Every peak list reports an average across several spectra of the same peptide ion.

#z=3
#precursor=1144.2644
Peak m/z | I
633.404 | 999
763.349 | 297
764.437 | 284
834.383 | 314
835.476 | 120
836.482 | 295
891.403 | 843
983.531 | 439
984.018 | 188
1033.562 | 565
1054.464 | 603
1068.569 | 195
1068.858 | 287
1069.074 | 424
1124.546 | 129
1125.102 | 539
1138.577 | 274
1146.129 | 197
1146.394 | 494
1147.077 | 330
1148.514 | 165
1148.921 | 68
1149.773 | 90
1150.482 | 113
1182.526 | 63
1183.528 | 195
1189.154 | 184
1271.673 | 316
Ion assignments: 763.349: y7, 834.383: y8, 891.403: y9, 1054.464: y10, 1182.526: y11, 1068.858: y31+++, 633.404: b6, 764.437: b7, 835.476: b8, 983.531: b19++, 1068.569: b21++, 1125.102: b22++, 1189.154: b23++, 1138.577: parent-NH3+++, 984.018: b19++ 13C, 1069.074: b21++ 13C
Hits: {"ILGVHIMAPNAGEIIHEAVVALQYGASSEDVAR": 0.90}
Modified residues: none | Chemical formula: C151H244N42O47S | Intensity explained: 67% | Cleavages seen: 11 of 32

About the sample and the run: The specimen is from Zea mays. Method used for fragmentation: CID.